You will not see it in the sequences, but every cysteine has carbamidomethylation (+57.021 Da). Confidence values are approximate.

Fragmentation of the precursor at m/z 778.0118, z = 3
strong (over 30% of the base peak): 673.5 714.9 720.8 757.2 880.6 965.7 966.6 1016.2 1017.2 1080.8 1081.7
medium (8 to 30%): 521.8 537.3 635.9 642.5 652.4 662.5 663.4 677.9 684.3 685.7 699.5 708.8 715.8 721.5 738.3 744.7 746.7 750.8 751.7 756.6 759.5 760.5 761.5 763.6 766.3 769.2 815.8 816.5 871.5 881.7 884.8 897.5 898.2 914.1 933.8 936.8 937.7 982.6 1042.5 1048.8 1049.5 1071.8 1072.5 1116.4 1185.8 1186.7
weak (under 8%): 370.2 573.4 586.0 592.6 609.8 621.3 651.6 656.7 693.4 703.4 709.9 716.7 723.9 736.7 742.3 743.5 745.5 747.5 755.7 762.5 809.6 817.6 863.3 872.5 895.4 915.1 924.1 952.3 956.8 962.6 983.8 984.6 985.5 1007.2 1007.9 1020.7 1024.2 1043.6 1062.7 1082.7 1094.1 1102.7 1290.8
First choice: TAETGLEAEKMEGGM[Oxidation]EDMMKK
ID confidence: probable
Also possible: none
Modifications: oxidation on M15 | Formula: C93H158N24O37S4 | Monoisotopic mass: 2331.0103 Da | Precursor error: +1.4 ppm | Matched intensity: 30% | Residues whose order the peaks leave open: A8-E12, G13-E16, M18-K21
Ion assignments: [(521.8, "y9++"), (537.3, "y4"), (573.4, "b6"), (652.4, "y5"), (677.9, "y18+++"), (684.3, "b7-H2O"), (720.8, "y19+++"), (815.8, "y14++"), (880.6, "y15++"), (936.8, "y16++"), (965.7, "y17++"), (1016.2, "y18++"), (1042.5, "y9"), (1043.6, "y9 isotope"), (1080.8, "y19++"), (1116.4, "y20++"), (1290.8, "b12")]

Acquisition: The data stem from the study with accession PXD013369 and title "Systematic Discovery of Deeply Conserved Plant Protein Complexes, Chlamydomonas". The origin of the sample is Chlamydomonas reinhardtii. Conditions of this sample: run type: fraction series; strain: UTEX 2337 (cell wall-less); material: whole cells; extract: nuclear extract (CelLytic PN kit); method: size exclusion fractionation (BioSep-SEC-s4000), Orbitrap Fusion; fraction: 27. Peptides were generated by digestion with trypsin. Fragments were measured at unit resolution, so match them within 0.5 m/z.